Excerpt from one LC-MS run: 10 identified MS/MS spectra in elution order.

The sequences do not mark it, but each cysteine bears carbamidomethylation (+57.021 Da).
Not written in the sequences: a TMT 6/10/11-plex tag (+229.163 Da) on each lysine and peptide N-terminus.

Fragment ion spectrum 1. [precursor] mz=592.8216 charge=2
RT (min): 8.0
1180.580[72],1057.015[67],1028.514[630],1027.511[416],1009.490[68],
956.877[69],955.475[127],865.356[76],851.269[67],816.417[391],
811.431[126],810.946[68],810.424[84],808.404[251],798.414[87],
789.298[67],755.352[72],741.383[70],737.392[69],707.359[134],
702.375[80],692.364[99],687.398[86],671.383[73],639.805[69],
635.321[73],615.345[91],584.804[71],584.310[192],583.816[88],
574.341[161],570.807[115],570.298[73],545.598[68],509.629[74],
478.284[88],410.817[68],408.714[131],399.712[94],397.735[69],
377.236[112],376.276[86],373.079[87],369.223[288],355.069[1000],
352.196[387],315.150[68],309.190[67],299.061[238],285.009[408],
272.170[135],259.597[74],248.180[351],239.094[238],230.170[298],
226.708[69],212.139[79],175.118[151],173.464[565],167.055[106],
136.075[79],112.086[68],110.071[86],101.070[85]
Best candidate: FTHSNPPR
Estimated confidence: very strong
Error: -1.2 ppm; Bonds covered: 7 of 7; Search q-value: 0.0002; From protein: Uncharacterized protein (CTHT_0064040, G0SEK2); Residues whose order the peaks leave open: none
Peak assignments: {"y1": 175.118, "y2": 272.170, "y3": 369.223, "y5": 570.298, "y6": 707.359, "y7": 808.404, "b1": 377.236, "b2": 478.284, "b3": 615.345, "b4": 702.375, "b5": 816.417, "b5^2": 408.714, "y3-NH3": 352.196, "b5-H2O": 798.414, "b5-H2O^2": 399.712, "parent-H2O^2": 583.816, "parent-NH3^2": 584.310, "imm(H)": 110.071, "imm(R-NH3)": 112.086, "tag ion": 230.170}

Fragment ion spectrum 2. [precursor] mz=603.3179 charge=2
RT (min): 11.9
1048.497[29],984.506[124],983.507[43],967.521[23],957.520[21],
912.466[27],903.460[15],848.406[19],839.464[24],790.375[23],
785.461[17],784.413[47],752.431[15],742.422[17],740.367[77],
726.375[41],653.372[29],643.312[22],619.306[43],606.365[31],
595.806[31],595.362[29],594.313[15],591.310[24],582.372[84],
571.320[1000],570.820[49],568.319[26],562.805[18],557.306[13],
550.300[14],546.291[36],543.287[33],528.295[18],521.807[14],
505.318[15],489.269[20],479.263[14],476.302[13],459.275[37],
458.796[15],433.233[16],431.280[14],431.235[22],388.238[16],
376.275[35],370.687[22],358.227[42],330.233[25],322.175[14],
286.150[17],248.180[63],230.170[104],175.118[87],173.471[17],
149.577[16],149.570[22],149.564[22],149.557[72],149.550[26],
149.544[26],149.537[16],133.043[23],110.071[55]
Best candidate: QMGPM(+15.99)IQR
Estimated confidence: strong
Error: -3.9 ppm; Bonds covered: 6 of 7; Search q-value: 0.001; From protein: Mitochondrial protein import protein mas5-like protein (CTHT_0067190, G0SGQ5); Residues whose order the peaks leave open: P4-M5
Peak assignments: {"y1": 175.118, "y7": 848.406, "b1": 358.227, "b2": 489.269, "b3": 546.291, "b5": 790.375, "b6": 903.460, "y2-NH3": 286.150, "y6-CH4SO": 653.372, "y7-CH4SO": 784.413, "b5-CH4SO": 726.375, "b6-CH4SO": 839.464, "b7-CH4SO": 967.521, "a1": 330.233, "parent-CH4SO^2": 571.320, "parent-H2O^2": 594.313, "tag ion": 230.170}

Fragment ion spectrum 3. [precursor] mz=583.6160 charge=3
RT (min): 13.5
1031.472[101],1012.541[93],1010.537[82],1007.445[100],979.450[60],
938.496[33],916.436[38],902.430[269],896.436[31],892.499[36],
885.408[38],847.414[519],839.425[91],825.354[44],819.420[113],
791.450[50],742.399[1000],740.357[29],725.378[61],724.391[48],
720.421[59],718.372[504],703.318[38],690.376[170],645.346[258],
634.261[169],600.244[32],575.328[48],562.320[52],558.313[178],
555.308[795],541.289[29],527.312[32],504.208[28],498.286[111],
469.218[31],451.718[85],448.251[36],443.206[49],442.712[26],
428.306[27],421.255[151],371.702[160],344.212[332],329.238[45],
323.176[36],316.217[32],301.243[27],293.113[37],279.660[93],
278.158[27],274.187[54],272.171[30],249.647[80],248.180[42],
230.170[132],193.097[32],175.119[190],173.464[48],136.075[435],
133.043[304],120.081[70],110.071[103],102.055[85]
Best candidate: NPGGYECPSHFVR
Estimated confidence: very strong
Error: -2.4 ppm; Bonds covered: 11 of 12; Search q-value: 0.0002; From protein: peptide-methionine (S)-S-oxide reductase (CTHT_0074160, G0SI17); Residues whose order the peaks leave open: P2-G3
Peak assignments: {"y1": 175.119, "y2": 274.187, "y3": 421.255, "y4": 558.313, "y4^2": 279.660, "y5": 645.346, "y5^2": 323.176, "y6": 742.399, "y6^2": 371.702, "y7": 902.430, "y7^2": 451.718, "y8": 1031.472, "y12^2": 703.318, "b1": 344.212, "b3": 498.286, "b4": 555.308, "b5": 718.372, "b6": 847.414, "b7": 1007.445, "y4-NH3": 541.289, "y6-H2O": 724.391, "y6-NH3": 725.378, "y7-NH3": 885.408, "y7-H2O^2": 442.712, "y7-NH3^2": 443.206, "a1": 316.217, "a4": 527.312, "a5": 690.376, "a6": 819.420, "a7": 979.450, "internal-YE": 293.113, "internal-PSHF": 469.218, "internal-PGGYE": 504.208, "imm(E)": 102.055, "imm(H)": 110.071, "imm(F)": 120.081, "imm(C(cam))": 133.043, "imm(Y)": 136.075, "tag ion": 230.170}

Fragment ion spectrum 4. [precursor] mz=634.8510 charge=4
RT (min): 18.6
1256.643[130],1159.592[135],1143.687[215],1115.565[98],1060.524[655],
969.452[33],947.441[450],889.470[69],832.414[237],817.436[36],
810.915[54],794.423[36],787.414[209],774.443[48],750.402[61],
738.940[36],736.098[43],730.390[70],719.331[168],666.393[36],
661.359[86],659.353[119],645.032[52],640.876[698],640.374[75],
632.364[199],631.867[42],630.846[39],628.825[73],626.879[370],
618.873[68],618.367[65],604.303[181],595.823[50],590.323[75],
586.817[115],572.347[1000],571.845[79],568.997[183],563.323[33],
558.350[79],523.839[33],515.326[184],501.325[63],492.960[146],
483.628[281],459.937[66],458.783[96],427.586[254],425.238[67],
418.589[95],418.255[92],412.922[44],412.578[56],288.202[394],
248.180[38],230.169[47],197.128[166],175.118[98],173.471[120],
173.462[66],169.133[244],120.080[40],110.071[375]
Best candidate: KNTNLNHPVIDLDSNDLR
Estimated confidence: very strong
Error: -2.4 ppm; Bonds covered: 12 of 17; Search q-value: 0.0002; From protein: lytic cellulose monooxygenase (C4-dehydrogenating) (CTHT_0003950, G0RZR9); Residues whose order the peaks leave open: K1-N4, S14-D16
Peak assignments: {"y1": 175.118, "y2": 288.202, "y5": 604.303, "y6": 719.331, "y7": 832.414, "y8": 947.441, "y9": 1060.524, "y10": 1159.592, "y11": 1256.643, "y11^2": 628.825, "y14^2": 810.915, "b4^2": 458.783, "b5^2": 515.326, "b6": 1143.687, "b6^2": 572.347, "b7^2": 640.876, "b7^3": 427.586, "b8^3": 459.937, "b9^2": 738.940, "b9^3": 492.960, "b11^3": 568.997, "b13^3": 645.032, "b16^3": 750.402, "b7-H2O^2": 631.867, "b7-NH3^2": 632.364, "internal-PV-CO": 169.133, "internal-PV": 197.128, "internal-PVID": 425.238, "imm(H)": 110.071, "tag ion": 230.169}

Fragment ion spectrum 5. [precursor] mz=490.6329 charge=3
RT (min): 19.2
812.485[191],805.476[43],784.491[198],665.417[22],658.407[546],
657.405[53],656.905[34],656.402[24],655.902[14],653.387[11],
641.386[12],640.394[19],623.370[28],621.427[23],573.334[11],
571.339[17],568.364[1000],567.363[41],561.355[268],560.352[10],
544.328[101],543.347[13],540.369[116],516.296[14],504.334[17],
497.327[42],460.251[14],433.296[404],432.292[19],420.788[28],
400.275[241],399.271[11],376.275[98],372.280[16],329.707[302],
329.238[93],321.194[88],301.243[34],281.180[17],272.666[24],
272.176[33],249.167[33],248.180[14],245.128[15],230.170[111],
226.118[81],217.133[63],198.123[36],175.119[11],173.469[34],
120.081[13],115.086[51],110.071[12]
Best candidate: VAPAPFPQGK
Estimated confidence: very strong
Error: -2.7 ppm; Bonds covered: 9 of 9; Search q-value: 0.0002; From protein: 60S ribosomal protein L8 (CTHT_0042550, G0SAJ9); Residues whose order the peaks leave open: none
Peak assignments: {"y1": 376.275, "y2": 433.296, "y3": 561.355, "y3^2": 281.180, "y4": 658.407, "y4^2": 329.707, "y5": 805.476, "b1": 329.238, "b2": 400.275, "b3": 497.327, "b4": 568.364, "b5": 665.417, "b6": 812.485, "y3-H2O": 543.347, "y3-NH3": 544.328, "y3-NH3^2": 272.666, "y4-H2O": 640.394, "y4-NH3": 641.386, "y4-NH3^2": 321.194, "a1": 301.243, "a2": 372.280, "a4": 540.369, "a6": 784.491, "internal-PQ-CO": 198.123, "internal-PF-CO": 217.133, "internal-PQ": 226.118, "internal-PF": 245.128, "imm(F)": 120.081, "tag ion": 230.170}

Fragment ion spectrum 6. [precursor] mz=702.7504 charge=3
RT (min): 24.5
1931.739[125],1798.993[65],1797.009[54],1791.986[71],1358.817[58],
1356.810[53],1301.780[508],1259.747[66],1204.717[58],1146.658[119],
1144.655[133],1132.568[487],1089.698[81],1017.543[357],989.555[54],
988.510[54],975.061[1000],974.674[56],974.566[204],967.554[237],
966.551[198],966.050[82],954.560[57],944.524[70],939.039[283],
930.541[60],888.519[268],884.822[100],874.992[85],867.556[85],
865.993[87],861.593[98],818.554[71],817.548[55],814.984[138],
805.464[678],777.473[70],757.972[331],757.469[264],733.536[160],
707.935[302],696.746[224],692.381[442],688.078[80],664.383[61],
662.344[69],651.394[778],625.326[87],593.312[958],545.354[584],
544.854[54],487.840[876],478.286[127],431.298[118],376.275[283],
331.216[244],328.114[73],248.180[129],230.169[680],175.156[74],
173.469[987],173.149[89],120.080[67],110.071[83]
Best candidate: TFDVLPDDIQKK
Estimated confidence: very strong
Error: -2.2 ppm; Bonds covered: 11 of 11; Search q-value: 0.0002; From protein: Methyltransferase-like protein (CTHT_0072220, G0SFV0); Residues whose order the peaks leave open: none
Peak assignments: {"y1": 376.275, "y2": 733.536, "y3": 861.593, "y3^2": 431.298, "y4": 974.674, "y4^2": 487.840, "y5": 1089.698, "y5^2": 545.354, "y6": 1204.717, "y7": 1301.780, "y7^2": 651.394, "y8^2": 707.935, "y9^2": 757.469, "y10^2": 814.984, "y11^2": 888.519, "b1": 331.216, "b2": 478.286, "b3": 593.312, "b4": 692.381, "b5": 805.464, "b7": 1017.543, "b8": 1132.568, "b11^2": 865.993, "a4": 664.383, "a5": 777.473, "parent-H2O^3": 696.746, "internal-PDD": 328.114, "imm(F)": 120.080, "tag ion": 230.169, "y9^2 13C": 757.972}

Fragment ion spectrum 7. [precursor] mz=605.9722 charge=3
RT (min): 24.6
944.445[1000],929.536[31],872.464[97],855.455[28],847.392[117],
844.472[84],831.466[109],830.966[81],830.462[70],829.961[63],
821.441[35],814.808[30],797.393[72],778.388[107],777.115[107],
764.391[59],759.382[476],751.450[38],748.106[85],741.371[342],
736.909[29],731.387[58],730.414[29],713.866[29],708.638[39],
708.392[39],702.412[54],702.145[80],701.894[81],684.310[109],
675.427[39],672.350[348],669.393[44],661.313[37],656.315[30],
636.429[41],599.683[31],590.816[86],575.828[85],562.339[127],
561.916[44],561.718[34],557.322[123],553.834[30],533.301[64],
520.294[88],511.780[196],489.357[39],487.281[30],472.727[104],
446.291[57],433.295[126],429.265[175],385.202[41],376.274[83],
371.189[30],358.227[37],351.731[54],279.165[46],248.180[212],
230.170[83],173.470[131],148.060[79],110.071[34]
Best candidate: AGAQDSIPWRDELE
Estimated confidence: very strong
Error: -3.0 ppm; Bonds covered: 11 of 13; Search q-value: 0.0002; From protein: Ribokinase (CTHT_0030580, G0S3T6); Residues whose order the peaks leave open: A1-G2, R10-D11
Peak assignments: {"y1": 148.060, "y5": 661.313, "y6": 847.392, "y7": 944.445, "y7^2": 472.727, "b2": 358.227, "b3": 429.265, "b4": 557.322, "b5": 672.350, "b6": 759.382, "b7": 872.464, "b11^2": 713.866, "b12^2": 778.388, "b6-H2O": 741.371, "a6": 731.387, "a7": 844.472, "internal-PWRDE": 684.310, "internal-PWRDEL": 797.393, "tag ion": 230.170}

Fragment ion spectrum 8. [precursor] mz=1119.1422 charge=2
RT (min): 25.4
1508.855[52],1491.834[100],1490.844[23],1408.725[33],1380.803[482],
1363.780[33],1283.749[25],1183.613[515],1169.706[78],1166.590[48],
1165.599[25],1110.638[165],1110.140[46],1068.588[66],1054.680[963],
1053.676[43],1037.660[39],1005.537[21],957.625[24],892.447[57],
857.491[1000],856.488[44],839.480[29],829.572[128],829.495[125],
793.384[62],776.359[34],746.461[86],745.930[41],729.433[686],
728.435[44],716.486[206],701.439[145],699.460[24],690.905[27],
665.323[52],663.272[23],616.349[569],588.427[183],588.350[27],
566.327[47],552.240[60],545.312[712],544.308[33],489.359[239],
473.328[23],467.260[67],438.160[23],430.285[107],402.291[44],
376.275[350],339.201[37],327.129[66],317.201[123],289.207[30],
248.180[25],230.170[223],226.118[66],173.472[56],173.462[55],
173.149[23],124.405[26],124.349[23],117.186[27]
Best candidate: SIDAIQPNDPQLQVIK
Estimated confidence: very strong
Error: -6.0 ppm; Bonds covered: 15 of 15; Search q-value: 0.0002; From protein: Amidohydrolase-related domain-containing protein (CTHT_0019320, G0S318); Residues whose order the peaks leave open: none
Peak assignments: {"y1": 376.275, "y2": 489.359, "y3": 588.427, "y4": 716.486, "y5": 829.572, "y6": 957.625, "y7": 1054.680, "y8": 1169.706, "y9": 1283.749, "y10": 1380.803, "y10^2": 690.905, "y11": 1508.855, "b1": 317.201, "b2": 430.285, "b3": 545.312, "b4": 616.349, "b5": 729.433, "b6": 857.491, "b8": 1068.588, "b9": 1183.613, "b11": 1408.725, "y4-NH3": 699.460, "y7-NH3": 1037.660, "y10-NH3": 1363.780, "y11-H2O": 1490.844, "y11-NH3": 1491.834, "y11-H2O^2": 745.930, "b6-H2O": 839.480, "b9-H2O": 1165.599, "b9-NH3": 1166.590, "a1": 289.207, "a2": 402.291, "a4": 588.350, "a5": 701.439, "a6": 829.495, "parent-H2O^2": 1110.140, "parent-NH3^2": 1110.638, "internal-QP": 226.118, "internal-PND": 327.129, "internal-IQP": 339.201, "internal-PQLQ": 467.260, "internal-PNDPQ": 552.240, "internal-PQLQV": 566.327, "internal-PNDPQL": 665.323, "tag ion": 230.170}

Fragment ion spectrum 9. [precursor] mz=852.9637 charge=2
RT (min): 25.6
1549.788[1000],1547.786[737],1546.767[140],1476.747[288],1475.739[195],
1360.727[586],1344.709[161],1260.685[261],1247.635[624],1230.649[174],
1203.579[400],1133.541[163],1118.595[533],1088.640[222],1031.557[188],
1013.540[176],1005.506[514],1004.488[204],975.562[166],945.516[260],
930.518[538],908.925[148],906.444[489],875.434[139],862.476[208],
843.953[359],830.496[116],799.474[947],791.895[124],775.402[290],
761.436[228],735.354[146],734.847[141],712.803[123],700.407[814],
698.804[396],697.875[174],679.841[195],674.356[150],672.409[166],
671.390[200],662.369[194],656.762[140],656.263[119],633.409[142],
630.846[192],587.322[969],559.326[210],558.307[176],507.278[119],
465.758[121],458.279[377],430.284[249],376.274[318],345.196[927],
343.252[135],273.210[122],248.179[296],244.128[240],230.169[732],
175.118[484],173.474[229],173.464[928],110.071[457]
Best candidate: DIELVMTQANVSR
Estimated confidence: very strong
Error: +2.9 ppm; Bonds covered: 10 of 12; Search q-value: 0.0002; From protein: Nascent polypeptide-associated complex subunit alpha (CTHT_0014480, G0S1Q9); Residues whose order the peaks leave open: Q8-A9, V11-S12
Peak assignments: {"y1": 175.118, "y6": 674.356, "y7": 775.402, "y8": 906.444, "y9": 1005.506, "y10": 1118.595, "y11": 1247.635, "y12": 1360.727, "b1": 345.196, "b2": 458.279, "b3": 587.322, "b4": 700.407, "b5": 799.474, "b6": 930.518, "b7": 1031.557, "b9": 1230.649, "b10": 1344.709, "a2": 430.284, "a3": 559.326, "a4": 672.409, "parent-H2O^2": 843.953, "tag ion": 230.169}

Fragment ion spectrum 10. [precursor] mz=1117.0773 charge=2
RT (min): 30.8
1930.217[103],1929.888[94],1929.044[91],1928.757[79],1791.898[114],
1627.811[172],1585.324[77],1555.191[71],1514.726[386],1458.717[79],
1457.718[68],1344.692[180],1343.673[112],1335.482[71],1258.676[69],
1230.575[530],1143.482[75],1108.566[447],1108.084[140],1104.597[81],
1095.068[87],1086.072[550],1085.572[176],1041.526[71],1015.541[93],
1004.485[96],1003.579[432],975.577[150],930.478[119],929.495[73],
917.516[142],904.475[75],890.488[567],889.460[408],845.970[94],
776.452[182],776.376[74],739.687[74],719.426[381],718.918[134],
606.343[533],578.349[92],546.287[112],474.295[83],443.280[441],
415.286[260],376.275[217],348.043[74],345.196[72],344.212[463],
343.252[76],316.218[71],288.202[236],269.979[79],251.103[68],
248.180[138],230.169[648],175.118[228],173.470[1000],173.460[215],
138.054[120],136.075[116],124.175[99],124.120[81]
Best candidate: NVYLGNLPEDITEEEIR
Estimated confidence: very strong
Error: -3.4 ppm; Bonds covered: 13 of 16; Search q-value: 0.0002; From protein: RNA recognition motif-containing protein (CTHT_0069940, G0SHG5); Residues whose order the peaks leave open: P8-E9, T12-E13
Peak assignments: {"y1": 175.118, "y2": 288.202, "y4": 546.287, "y6": 776.376, "y7": 889.460, "y8": 1004.485, "y10": 1230.575, "y11": 1343.673, "y12": 1457.718, "y13": 1514.726, "y14": 1627.811, "b1": 344.212, "b2": 443.280, "b3": 606.343, "b4": 719.426, "b5": 776.452, "b6": 890.488, "b7": 1003.579, "b10": 1344.692, "a1": 316.218, "a2": 415.286, "a3": 578.349, "a7": 975.577, "parent-NH3^2": 1108.566, "imm(Y)": 136.075, "tag ion": 230.169, "y12 13C": 1458.717}

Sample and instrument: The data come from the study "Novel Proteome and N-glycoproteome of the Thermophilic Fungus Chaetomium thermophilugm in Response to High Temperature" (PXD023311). The specimen is from Thermochaetoides thermophila. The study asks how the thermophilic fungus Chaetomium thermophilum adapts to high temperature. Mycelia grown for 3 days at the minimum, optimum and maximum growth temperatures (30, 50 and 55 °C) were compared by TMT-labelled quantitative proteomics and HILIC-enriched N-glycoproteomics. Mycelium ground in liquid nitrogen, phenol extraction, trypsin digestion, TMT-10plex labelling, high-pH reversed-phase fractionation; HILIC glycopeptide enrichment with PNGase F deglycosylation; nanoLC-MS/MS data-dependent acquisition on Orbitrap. Sample details: strain: CGMCC 3.17990; material: mycelium; medium: CCM medium; time: 3 days growth; temperature: 30, 50 and 55 °C mixed in one TMT set; fraction: 3. The peptides result from digestion with trypsin. Note that the data were acquired on Q Exactive Plus with HCD fragmentation.